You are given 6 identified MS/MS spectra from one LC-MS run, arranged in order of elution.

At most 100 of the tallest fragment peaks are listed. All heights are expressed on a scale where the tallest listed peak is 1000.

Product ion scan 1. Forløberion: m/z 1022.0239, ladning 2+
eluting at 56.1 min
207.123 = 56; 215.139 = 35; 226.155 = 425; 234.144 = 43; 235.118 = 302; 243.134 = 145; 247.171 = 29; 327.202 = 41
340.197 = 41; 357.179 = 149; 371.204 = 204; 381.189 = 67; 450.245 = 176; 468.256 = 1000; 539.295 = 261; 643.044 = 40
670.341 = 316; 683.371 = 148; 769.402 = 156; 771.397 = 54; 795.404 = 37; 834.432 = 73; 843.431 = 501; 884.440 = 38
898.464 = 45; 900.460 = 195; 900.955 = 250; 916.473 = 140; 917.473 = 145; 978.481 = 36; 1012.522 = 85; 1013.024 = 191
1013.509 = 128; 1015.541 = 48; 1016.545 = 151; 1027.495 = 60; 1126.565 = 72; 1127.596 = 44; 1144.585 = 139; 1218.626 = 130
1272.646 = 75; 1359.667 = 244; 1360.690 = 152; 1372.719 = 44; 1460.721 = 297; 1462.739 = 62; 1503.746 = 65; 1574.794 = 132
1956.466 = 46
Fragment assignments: 207.123 int(PH-28); 215.139 a_2; 226.155 int(PK); 234.144 y_2; 235.118 int(PH); 243.134 b_2; 327.202 int(PKT); 340.197 int(NPK); 357.179 b_3; 371.204 y_3; 450.245 y_4-18; 468.256 y_4; 539.295 y_5; 670.341 y_6; 683.371 b_6; 769.402 y_7; 834.432 y_15-18^2; 843.431 y_15^2; 898.464 b_8; 900.460 y_16^2; 900.955 y_16^2+i; 916.473 y_8; 917.473 y_8+i; 1012.522 p-18^2; 1013.024 p-17^2; 1015.541 y_9; 1016.545 y_9+i; 1027.495 b_9; 1126.565 b_10; 1144.585 y_10; 1272.646 y_11; 1359.667 y_12; 1372.719 b_12; 1460.721 y_13; 1503.746 b_13; 1574.794 b_14
Sequence: IENPKTSQEVFVMAPHSK with an M+1 precursor 99%

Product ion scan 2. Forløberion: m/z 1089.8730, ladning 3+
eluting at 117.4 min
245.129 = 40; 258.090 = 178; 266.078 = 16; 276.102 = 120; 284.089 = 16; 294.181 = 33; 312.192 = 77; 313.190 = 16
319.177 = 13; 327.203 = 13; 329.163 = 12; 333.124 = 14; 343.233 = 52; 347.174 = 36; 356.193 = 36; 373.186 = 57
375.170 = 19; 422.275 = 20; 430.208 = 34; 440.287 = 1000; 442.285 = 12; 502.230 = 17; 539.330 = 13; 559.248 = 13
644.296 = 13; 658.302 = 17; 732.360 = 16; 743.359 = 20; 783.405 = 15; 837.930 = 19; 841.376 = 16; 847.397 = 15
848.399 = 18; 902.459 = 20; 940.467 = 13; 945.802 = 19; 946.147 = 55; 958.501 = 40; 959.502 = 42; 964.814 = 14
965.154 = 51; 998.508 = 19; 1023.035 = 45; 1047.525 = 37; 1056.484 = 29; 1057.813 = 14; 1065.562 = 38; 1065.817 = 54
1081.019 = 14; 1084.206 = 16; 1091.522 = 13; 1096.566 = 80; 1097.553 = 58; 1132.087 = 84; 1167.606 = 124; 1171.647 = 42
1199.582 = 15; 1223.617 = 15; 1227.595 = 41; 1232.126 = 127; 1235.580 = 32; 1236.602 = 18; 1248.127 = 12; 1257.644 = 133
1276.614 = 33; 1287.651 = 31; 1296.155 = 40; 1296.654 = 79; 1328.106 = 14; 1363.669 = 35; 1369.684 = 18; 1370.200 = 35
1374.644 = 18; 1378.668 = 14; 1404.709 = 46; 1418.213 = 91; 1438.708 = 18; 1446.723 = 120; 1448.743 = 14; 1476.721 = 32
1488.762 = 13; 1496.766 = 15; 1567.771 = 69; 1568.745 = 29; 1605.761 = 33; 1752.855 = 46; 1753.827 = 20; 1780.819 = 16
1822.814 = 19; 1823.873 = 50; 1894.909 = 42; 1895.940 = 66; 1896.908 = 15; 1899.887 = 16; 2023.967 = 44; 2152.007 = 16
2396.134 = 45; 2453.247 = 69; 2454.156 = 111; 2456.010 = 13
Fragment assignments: 245.129 int(PF); 258.090 b_3-18; 276.102 b_3; 294.181 int(PPV); 343.233 y_3; 347.174 a_4; 373.186 int(PFQ); 375.170 b_4; 422.275 y_4-18; 430.208 int(GPFQ); 440.287 y_4; 502.230 int(PFQE); 658.302 b_7-18; 837.930 y_15^2; 958.501 y_17^2; 1023.035 y_18^2; 1096.566 y_19^2; 1132.087 y_20^2; 1167.606 y_21^2; 1171.647 y_10; 1223.617 y_22-17^2; 1232.126 y_22^2; 1287.651 y_23-17^2; 1296.155 y_23^2; 1296.654 y_23^2+i; 1369.684 y_24^2; 1418.213 y_25^2; 1446.723 y_26^2; 1780.819 b_17
Sequence: GSMVGPFQEAAFELQTSTVDRPVYTDPPVK with an M+1 precursor 99%

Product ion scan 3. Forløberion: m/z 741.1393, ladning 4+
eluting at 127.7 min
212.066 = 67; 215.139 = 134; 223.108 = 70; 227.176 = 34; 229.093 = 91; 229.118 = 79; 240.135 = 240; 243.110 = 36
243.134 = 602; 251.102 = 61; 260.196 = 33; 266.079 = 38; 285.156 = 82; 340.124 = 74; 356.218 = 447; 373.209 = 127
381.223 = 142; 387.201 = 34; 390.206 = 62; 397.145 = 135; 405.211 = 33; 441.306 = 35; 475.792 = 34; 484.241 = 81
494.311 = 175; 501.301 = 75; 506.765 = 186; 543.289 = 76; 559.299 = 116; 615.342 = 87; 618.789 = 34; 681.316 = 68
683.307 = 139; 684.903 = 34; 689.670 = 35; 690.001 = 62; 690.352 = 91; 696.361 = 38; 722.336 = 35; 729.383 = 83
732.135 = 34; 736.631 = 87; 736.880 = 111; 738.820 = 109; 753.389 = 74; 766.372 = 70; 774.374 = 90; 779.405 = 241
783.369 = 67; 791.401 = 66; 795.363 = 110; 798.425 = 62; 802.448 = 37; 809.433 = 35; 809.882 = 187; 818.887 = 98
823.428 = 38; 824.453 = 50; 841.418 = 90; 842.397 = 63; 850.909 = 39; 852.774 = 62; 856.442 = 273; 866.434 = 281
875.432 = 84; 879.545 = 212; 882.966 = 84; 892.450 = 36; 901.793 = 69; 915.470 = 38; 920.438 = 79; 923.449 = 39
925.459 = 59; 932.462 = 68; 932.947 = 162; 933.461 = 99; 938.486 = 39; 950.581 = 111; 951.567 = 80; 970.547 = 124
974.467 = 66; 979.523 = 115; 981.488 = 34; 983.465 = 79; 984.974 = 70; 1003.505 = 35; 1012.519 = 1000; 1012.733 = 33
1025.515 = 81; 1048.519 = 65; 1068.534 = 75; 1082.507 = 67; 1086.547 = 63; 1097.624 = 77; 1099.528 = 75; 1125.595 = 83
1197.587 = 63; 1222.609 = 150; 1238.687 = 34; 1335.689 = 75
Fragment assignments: 240.135 b_2-18; 260.196 y_2; 387.201 b_3-18; 405.211 b_3; 475.792 y_9^2; 494.311 y_4; 736.631 p-17^4; 736.880 p-17^4+i; 809.433 y_14^2; 842.397 b_14-17^2; 850.909 b_14^2; 852.774 y_22^3; 879.545 y_8; 882.966 y_15^2; 901.793 y_23^3; 923.449 b_15-18^2; 938.486 y_16-17^2; 950.581 y_9; 1068.534 b_9
Sequence: EKFSVDSFKQFLEDYFAGSLKPHIK with an M+1 precursor 90%

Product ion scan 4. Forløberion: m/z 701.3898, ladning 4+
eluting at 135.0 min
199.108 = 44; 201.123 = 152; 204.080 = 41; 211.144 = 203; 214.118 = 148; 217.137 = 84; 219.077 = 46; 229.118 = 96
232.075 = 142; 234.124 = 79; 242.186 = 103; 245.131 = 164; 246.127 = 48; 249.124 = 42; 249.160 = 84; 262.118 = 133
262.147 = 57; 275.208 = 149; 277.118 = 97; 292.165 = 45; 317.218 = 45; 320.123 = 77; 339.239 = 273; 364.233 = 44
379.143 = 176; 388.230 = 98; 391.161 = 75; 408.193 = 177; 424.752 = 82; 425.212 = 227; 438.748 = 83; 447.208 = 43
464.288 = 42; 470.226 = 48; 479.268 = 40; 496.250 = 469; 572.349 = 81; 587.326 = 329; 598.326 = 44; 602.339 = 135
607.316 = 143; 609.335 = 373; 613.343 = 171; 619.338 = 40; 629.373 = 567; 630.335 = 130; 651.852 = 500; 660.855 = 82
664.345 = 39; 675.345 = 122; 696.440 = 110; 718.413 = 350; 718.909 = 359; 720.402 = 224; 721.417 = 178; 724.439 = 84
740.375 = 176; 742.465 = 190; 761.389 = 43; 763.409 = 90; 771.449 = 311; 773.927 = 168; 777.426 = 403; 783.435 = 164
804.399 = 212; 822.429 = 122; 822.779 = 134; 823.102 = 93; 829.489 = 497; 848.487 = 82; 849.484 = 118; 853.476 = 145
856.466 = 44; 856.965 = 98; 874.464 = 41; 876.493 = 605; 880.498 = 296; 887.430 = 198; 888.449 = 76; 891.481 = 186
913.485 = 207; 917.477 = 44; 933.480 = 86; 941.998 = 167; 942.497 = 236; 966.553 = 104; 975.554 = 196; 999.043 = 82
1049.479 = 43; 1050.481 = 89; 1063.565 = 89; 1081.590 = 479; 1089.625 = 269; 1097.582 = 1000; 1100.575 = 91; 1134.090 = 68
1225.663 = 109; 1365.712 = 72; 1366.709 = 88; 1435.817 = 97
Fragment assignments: 262.147 y_2; 339.239 int(PLK); 364.233 b_3; 391.161 int(NFE); 408.193 y_3-17; 425.212 y_3; 438.748 b_8^2; 479.268 b_4; 496.250 y_4; 602.339 int(PLFML); 607.316 b_5; 609.335 y_5; 613.343 y_10^2; 696.440 int(PLKPLF); 718.413 y_12^2; 718.909 y_12^2+i; 720.402 b_6; 740.375 y_6; 773.927 y_13-18^2; 777.426 b_7; 856.466 y_14^2; 856.965 y_14^2+i; 876.493 b_8; 887.430 y_7; 913.485 y_15^2; 975.554 b_9; 1089.625 b_10; 1097.582 y_9; 1225.663 y_10; 1365.712 b_12; 1366.709 b_12+i; 1435.817 y_12
Sequence: LLHDQIGVVNFEPLKPLFMLAYSR with an M+2 precursor 99%

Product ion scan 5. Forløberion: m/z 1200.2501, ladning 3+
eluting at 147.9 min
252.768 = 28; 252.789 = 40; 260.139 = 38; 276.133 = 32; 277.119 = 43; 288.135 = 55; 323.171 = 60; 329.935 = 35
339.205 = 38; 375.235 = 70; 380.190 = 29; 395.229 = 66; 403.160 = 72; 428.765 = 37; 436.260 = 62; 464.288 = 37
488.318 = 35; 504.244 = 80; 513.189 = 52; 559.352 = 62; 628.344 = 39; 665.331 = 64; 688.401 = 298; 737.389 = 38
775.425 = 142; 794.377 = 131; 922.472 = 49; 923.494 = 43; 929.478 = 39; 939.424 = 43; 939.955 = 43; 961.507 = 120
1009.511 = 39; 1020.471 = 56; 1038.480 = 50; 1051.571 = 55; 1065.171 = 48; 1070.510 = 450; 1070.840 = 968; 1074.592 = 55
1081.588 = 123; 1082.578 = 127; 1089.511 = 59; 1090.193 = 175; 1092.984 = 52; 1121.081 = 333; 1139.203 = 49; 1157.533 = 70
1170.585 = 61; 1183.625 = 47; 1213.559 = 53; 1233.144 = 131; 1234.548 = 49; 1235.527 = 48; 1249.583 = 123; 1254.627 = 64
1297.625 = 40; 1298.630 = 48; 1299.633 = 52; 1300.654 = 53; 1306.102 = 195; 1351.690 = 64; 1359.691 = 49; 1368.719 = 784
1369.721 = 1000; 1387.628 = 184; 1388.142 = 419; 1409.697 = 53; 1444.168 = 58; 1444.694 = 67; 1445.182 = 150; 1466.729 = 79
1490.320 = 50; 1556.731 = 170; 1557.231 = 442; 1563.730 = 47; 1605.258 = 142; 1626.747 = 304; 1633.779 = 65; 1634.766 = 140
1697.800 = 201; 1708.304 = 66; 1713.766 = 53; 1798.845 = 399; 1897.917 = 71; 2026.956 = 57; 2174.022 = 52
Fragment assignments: 665.331 y_5; 794.377 y_6; 922.472 y_7; 1089.511 y_27^3; 1092.984 y_17^2; 1170.585 y_9; 1213.559 y_19^2; 1299.633 y_10; 1306.102 y_21^2; 1387.628 y_22^2; 1444.168 y_23^2; 1556.731 y_25^2; 1557.231 y_25^2+i; 1605.258 y_26^2; 1633.779 y_27^2
Sequence: ALFGPPQLYNALQFC(+57.02)GFTSWETFKEFQQSR with an M+1 precursor 90%

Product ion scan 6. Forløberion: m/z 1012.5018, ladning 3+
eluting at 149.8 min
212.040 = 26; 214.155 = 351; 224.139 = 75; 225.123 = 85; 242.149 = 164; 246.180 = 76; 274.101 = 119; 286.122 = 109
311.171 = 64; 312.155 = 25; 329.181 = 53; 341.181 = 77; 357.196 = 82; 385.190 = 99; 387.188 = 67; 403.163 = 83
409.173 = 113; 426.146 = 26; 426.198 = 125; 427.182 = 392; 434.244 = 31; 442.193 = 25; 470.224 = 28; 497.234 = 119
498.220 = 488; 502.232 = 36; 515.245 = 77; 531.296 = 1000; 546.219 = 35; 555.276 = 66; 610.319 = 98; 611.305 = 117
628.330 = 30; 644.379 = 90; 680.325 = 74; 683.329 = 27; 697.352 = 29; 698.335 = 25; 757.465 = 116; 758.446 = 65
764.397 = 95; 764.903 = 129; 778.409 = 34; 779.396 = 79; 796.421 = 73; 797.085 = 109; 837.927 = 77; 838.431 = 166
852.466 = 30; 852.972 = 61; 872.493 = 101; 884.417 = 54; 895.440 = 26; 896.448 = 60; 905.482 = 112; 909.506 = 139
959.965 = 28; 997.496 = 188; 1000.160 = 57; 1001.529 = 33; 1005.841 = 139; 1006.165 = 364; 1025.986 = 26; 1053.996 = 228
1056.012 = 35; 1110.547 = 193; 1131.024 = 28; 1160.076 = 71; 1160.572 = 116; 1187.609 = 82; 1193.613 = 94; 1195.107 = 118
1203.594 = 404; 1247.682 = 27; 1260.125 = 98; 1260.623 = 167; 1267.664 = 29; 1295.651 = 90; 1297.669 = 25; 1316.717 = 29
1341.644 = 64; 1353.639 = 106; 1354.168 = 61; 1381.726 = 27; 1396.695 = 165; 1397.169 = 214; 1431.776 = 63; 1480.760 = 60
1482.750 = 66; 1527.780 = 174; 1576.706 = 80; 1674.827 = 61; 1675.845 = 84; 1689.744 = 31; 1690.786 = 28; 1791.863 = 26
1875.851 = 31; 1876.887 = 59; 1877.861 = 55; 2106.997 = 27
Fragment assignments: 214.155 a_2; 224.139 b_2-18; 225.123 b_2-17; 242.149 b_2; 246.180 y_2; 274.101 int(SDA); 286.122 int(PGM); 311.171 b_3-18; 312.155 b_3-17; 329.181 b_3; 341.181 int(PDK); 385.190 int(PGMV); 387.188 int(LSDA); 426.198 b_4-18; 427.182 b_4-17; 434.244 y_4; 497.234 b_5-18; 498.220 b_5-17; 515.245 b_5; 531.296 y_5; 610.319 b_6-18; 611.305 b_6-17; 628.330 b_6; 644.379 y_6; 697.352 b_7-18; 698.335 b_7-17; 757.465 y_7; 764.397 y_13^2; 764.903 y_13^2+i; 796.421 b_8-18; 837.927 y_14^2; 838.431 y_14^2+i; 872.493 y_8; 895.440 y_15^2; 909.506 b_9-18; 959.965 y_16^2; 1001.529 y_9; 1005.841 p-18^3; 1006.165 p-17^3; 1053.996 y_18^2; 1110.547 y_19^2; 1160.076 y_20^2; 1160.572 y_20^2+i; 1187.609 y_10; 1203.594 y_21^2; 1260.125 y_22^2; 1260.623 y_22^2+i; 1295.651 y_23^2; 1341.644 b_13-18; 1396.695 y_25^2; 1527.780 y_13; 1674.827 y_14; 1675.845 y_14+i; 2106.997 y_18
Sequence: QLSDAISVIGMEDFPDKWEDLLPGMVK with an M+2 precursor 99%

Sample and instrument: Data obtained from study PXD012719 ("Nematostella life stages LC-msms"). Sampled organism(s): Nematostella vectensis. Proteolysis was carried out with trypsin. The measurements used Q Exactive as the mass spectrometer and HCD for fragmentation.